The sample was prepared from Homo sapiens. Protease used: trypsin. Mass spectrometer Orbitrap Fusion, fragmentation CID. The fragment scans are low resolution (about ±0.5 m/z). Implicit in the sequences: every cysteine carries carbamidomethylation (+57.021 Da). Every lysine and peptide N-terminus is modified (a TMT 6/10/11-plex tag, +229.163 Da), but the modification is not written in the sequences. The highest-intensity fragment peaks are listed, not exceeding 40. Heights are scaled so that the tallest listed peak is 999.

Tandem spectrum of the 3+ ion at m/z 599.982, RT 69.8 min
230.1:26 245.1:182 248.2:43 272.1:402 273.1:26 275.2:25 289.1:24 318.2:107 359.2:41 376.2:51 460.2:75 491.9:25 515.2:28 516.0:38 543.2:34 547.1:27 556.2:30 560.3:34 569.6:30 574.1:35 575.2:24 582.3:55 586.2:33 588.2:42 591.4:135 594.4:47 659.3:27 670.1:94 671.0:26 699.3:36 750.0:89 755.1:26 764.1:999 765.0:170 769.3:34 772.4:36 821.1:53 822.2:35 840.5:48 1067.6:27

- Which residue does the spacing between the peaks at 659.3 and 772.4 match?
  A difference of 113.1 is observed; it matches leucine or isoleucine (L/I), residue mass 113.1.

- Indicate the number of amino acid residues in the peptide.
  14 residues long.

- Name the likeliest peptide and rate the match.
  DDQALTRPEAAEPR, probability 99%

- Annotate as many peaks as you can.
  b12^2+ at 764.1; y2 at 272.1; y12^2+ at 670.1; b2 at 460.2; b3 at 588.2; b11^2+ at 699.3; b5 at 772.4; y7 at 769.3; y5 at 543.2; a3 at 560.3; b7^2+ at 515.2; b4 at 659.3

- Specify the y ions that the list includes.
  y2, y5, y7 and y12.

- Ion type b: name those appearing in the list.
  b2, b3, b4, b5, b7, b11 and b12.

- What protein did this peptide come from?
  Fibroblast growth factor receptor-like 1 (FGFRL1, Q8N441), residues 187 to 200.